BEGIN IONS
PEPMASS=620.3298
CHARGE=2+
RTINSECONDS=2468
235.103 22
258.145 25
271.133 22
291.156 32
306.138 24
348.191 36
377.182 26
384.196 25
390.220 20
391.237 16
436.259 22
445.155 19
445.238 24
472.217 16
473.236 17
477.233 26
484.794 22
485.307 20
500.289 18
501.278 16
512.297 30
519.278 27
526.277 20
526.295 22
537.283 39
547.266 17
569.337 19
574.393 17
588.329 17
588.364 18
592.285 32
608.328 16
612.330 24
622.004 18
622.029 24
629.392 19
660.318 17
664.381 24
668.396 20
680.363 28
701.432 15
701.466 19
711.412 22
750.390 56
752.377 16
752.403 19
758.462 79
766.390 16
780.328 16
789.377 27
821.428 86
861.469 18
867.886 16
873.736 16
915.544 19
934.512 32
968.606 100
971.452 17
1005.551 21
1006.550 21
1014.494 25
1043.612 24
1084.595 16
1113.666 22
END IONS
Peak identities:
- 537.283: y4
- 750.390: y7
- 821.428: y8
- 934.512: y9
- 1005.551: y10
- 1006.550: y10 13C
Peptide candidates: {"AYALAAAAFWGK": "99%"}
Modified residues: none; Chemical formula: C61H86N14O14; Theoretical neutral mass: 1238.6448 Da; Precursor error: +0.2 ppm; Intensity explained: 16%; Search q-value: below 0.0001; Protein match: UDP-N-acetylmuramoyl-L-alanyl-D-glutamate--2,6-diaminopimelate ligase (murE, Q9A595); Protein positions: 83-94; Protein's organism: Caulobacter vibrioides; Observed mass: 1238.645 Da; Order not fixed by the main ion series: A1-Y2, F9-K12

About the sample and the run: The sample was obtained from Caulobacter vibrioides NA1000. Sample details: strain: NA1000; material: whole cells. Protein digestion was performed with trypsin. The instrument in this experiment was timsTOF Pro.